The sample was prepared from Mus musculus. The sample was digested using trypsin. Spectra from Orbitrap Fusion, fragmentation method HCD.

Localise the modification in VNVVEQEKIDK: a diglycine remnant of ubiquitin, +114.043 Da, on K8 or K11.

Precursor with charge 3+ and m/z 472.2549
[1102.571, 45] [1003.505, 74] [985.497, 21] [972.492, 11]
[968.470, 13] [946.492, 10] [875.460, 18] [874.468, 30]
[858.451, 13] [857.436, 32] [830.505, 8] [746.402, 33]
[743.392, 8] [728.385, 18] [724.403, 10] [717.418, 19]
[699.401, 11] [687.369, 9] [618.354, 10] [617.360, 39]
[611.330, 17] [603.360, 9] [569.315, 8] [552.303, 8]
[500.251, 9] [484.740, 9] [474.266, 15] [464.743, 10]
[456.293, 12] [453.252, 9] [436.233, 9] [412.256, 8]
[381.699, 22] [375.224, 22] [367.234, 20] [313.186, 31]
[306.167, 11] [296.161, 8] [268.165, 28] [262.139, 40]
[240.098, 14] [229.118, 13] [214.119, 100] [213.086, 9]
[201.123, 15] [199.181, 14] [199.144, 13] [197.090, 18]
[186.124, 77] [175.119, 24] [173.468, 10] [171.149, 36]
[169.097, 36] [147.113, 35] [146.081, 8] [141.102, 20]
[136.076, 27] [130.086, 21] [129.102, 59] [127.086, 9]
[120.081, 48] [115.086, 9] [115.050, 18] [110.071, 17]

VNVVEQEK(+114.04)IDK, with K8 as the site. There is a fit between y1 at 147.113, y2 at 262.139 and y3 at 375.224 and K8, and none between y1 at 147.113, y2 at 262.139 and y3 at 375.224 and K11.

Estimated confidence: 99%
Identified fragments:
  147.113 y1
  262.139 y2
  375.224 y3
  617.360 y4
  746.402 y5
  874.468 y6
  1003.505 y7
  1102.571 y8
  214.119 b2
  313.186 b3
  412.256 b4
  129.102 y1-18
  130.086 y1-17
  857.436 y6-17
  985.497 y7-18
  197.090 b2-17
  296.161 b3-17
  186.124 a2
  171.149 int(VV-28)
  199.144 int(VV)
  201.123 int(VE-28)
  229.118 int(VE)